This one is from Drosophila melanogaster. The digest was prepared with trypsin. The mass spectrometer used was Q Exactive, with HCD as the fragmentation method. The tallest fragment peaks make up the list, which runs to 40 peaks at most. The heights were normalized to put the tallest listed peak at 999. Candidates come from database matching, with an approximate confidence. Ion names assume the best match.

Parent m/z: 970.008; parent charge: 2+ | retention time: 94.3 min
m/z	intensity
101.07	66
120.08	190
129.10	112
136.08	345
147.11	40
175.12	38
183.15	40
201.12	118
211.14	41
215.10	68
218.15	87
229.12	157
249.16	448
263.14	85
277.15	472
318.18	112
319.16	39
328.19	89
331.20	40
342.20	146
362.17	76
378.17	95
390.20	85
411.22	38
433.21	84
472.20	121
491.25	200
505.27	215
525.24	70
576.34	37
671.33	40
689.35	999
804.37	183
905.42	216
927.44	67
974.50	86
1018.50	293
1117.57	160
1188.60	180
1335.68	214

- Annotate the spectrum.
  120.08  immonium F
129.10  y1-H2O
136.08  immonium Y
147.11  y1
201.12  y2-NH3
215.10  int. DV
218.15  y2
229.12  int. LD
249.16  a2
277.15  b2
318.18  int. VFA
328.19  int. LDV
342.20  int. LLD
362.17  int. DVF
390.20  y4
433.21  int. DVFA
472.20  int. PTTGD
491.25  y5
505.27  b4
671.33  y7-H2O
689.35  y7
804.37  y8
905.42  y9
1018.50  y10
1117.57  y11
1188.60  y12
1335.68  y13

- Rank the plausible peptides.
  YLLDVFAVLTDPTTGDAK (0.99)

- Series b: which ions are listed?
  b2 and b4.

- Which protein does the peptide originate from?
  Serine/threonine-protein phosphatase 4 regulatory subunit 3 (flfl, Q9VFS5), residues 314 to 331.

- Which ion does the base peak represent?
  mz=689.35; ion=y7; description=the last 7 residues (PTTGDAK), charge 1+